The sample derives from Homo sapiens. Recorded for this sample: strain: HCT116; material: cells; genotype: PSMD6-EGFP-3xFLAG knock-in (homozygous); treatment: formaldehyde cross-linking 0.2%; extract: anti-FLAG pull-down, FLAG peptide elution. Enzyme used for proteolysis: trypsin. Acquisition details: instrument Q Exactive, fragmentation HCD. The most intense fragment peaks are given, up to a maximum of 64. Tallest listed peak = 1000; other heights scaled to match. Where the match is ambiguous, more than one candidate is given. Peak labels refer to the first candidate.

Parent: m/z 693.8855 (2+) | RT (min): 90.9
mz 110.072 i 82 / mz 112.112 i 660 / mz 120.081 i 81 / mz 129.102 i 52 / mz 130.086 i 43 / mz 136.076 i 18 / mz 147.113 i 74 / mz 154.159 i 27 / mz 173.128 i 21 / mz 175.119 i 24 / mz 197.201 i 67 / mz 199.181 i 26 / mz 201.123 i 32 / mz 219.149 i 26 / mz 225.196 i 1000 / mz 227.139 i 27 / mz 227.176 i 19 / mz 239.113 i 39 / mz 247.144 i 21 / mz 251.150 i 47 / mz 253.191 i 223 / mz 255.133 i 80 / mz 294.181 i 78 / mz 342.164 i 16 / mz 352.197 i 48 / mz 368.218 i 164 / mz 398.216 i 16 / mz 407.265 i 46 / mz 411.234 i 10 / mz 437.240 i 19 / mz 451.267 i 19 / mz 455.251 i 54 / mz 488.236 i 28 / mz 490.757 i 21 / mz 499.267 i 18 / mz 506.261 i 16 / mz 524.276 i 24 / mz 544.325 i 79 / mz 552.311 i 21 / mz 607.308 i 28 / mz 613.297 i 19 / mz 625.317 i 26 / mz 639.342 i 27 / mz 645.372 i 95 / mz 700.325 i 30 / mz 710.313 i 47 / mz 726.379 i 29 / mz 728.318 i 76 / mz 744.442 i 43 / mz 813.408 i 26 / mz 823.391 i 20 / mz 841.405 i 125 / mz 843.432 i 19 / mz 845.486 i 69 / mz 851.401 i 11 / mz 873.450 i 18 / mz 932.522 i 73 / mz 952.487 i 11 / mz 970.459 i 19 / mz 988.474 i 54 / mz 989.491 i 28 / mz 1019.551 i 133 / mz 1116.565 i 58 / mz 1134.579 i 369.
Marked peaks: 147.113 [y1 +K], 294.181 [y2 +F], 407.265 [y3 +L], 544.325 [y4 +H], 645.372 [y5 +T], 744.442 [y6 +V], 845.486 [y7 +T], 932.522 [y8 +S], 1019.551 [y9 +S], 1134.579 [y10 +D], 253.191 [b2 +(+26.02)-LL], 368.218 [b3 +D], 455.251 [b4 +S], 490.757 [b9++], 129.102 [y1-H2O], 130.086 [y1-NH3], 1116.565 [y10-H2O], 437.240 [b4-H2O], 524.276 [b5-H2O], 625.317 [b6-H2O], 112.112 [a1], 225.196 [a2], 173.128 [TV-CO internal], 201.123 [TV internal], 239.113 [TH internal], 251.150 [HL internal], 352.197 [THL internal], 398.216 [HLF internal], 451.267 [VTHL internal], 499.267 [THLF internal], 110.072 [H immonium], 120.081 [F immonium]
Matches:
1. (+26.02)-LLDSSTVTHLFK 80%